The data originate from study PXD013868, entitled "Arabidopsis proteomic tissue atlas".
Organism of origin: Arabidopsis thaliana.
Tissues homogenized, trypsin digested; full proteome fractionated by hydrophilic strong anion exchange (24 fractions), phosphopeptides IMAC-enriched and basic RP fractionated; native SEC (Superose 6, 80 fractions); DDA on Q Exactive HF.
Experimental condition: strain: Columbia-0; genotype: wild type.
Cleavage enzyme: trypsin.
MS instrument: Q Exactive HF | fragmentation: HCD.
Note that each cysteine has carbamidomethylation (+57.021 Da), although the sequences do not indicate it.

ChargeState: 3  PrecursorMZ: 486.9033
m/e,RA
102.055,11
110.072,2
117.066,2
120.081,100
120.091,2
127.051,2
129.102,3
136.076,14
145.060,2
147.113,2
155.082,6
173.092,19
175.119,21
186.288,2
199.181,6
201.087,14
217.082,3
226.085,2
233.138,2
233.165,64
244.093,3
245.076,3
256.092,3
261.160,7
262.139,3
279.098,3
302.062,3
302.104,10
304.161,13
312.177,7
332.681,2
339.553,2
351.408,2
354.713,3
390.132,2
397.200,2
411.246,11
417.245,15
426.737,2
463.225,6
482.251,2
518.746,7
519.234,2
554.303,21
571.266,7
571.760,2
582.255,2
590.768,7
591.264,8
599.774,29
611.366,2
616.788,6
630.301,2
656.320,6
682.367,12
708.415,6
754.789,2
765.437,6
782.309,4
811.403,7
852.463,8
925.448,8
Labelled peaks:
102.06	imm E
110.07	imm H
117.07	internal GS-CO
120.08	imm F
127.05	internal GS-H2O
145.06	internal GS
175.12	y1
217.08	internal SE
233.17	a2
244.09	internal EN
261.16	b2
304.16	y2
332.68	y5-H2O^2+
397.20	y6-H2O^2+
417.25	y3
463.23	y7^2+
518.75	y8-H2O^2+
519.23	y8-NH3^2+
554.30	y4
571.27	y9^2+
590.77	y10-H2O^2+
591.26	y10-NH3^2+
599.77	y10^2+
656.32	y11^2+
682.37	y5
811.40	y6
925.45	y7
Peptide call: FLGSENEQHLER
Assignment confidence: 0.99
PTMs: none
Cleavages seen: 10 of 11
Species: Arabidopsis thaliana
Order taken from the database: S4-E5
Probably co-isolated: AEYDESGPSIVHR (3+), giving b2 201.09, y2 312.18, y3 411.25, y5 611.37, y6 708.42, y7 765.44, y8 852.46